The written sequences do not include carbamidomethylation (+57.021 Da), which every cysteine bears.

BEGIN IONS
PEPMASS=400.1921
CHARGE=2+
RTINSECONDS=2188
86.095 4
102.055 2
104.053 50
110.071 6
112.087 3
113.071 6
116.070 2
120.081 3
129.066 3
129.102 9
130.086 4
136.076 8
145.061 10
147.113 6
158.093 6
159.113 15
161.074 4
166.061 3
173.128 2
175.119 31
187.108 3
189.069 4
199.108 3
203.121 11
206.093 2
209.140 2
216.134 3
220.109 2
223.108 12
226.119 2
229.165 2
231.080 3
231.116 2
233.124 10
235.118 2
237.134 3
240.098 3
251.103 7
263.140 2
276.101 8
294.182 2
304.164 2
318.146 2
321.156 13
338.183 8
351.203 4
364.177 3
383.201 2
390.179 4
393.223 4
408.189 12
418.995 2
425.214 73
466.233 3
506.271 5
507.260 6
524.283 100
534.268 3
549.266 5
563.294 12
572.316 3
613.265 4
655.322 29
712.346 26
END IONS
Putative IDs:
1. SGMVSYR - near certain, 99%
Chemical formula: C33H54N10O11S | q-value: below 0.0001 | From protein: NADH dehydrogenase [ubiquinone] 1 beta subcomplex subunit 4 (g.10680, A0A1B6GEJ4) | Residues: 100-106 | Measured neutral mass: 798.370 Da | Residues whose order the peaks leave open: none
Ions assigned: 175.119 y1; 338.183 y2; 425.214 y3; 524.283 y4; 655.322 y5; 712.346 y6; 145.061 b2; 276.101 b3; 158.093 y1-NH3; 321.156 y2-NH3; 408.189 y3-NH3; 506.271 y4-H2O; 507.260 y4-NH3; 159.113 internal VS-CO; 161.074 internal GM-CO; 187.108 internal VS; 189.069 internal GM; 203.121 internal MV-CO; 223.108 internal SY-CO; 231.116 internal MV; 251.103 internal SY; 318.146 internal MVS; 104.053 Imm-M; 112.087 Imm-R-NH3; 136.076 Imm-Y

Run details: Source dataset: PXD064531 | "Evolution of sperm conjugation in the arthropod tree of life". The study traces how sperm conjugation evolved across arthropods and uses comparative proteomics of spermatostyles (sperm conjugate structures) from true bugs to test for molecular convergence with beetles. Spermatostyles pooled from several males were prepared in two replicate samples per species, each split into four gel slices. Sample details: organism: Cuerna striata; material: spermatostyles (pooled from several males); extract: SDS-PAGE gel slice, in-gel tryptic digest; fraction: gel slice 4. Protein cleavage by trypsin. Spectrometer: Orbitrap Fusion Lumos.